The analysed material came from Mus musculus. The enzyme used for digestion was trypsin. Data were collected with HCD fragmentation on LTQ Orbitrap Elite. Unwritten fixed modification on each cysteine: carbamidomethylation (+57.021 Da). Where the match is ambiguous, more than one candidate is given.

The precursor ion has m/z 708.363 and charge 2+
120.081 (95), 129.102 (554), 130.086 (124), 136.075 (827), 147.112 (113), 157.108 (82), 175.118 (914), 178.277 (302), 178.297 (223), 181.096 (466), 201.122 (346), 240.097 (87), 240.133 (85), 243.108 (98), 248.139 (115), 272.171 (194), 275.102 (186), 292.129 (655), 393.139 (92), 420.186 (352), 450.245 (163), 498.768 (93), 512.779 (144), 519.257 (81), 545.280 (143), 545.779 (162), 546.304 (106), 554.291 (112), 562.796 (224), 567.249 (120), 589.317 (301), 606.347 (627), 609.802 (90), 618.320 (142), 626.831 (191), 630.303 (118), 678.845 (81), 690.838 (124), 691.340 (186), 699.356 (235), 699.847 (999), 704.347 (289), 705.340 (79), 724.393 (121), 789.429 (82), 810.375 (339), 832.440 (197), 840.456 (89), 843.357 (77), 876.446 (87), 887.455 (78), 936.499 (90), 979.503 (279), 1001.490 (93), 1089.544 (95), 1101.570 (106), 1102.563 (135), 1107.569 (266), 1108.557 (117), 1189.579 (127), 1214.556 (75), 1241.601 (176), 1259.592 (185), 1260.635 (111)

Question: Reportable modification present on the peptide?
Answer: No modifications to list.

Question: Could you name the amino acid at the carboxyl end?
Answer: R, that is, arginine.

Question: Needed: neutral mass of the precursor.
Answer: Using (m/z − 1.00728) × 2, the mass is 1414.711 Da.

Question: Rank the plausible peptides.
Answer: YQQFKDFQRR (99%)

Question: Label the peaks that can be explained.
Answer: 175.118: y1 +R; 606.347: y4 +FQR; 498.768: y7 2+ +FKD; 562.796: y8 2+ +Q; 626.831: y9 2+ +Q; 292.129: b2 +YQ; 420.186: b3 +Q; 567.249: b4 +F; 810.375: b6 +KD; 1241.601: b9 +FQR; 157.108: y1-H2O; 589.317: y4-NH3; 704.347: y5-NH3; 832.440: y6-NH3; 979.503: y7-NH3; 1107.569: y8-NH3; 554.291: y8-NH3 2+; 618.320: y9-NH3 2+; 275.102: b2-NH3; 699.356: p-H2O 2+; 699.847: p-NH3 2+; 519.257: internal-QFKD; 120.081: Imm-F; 136.075: Imm-Y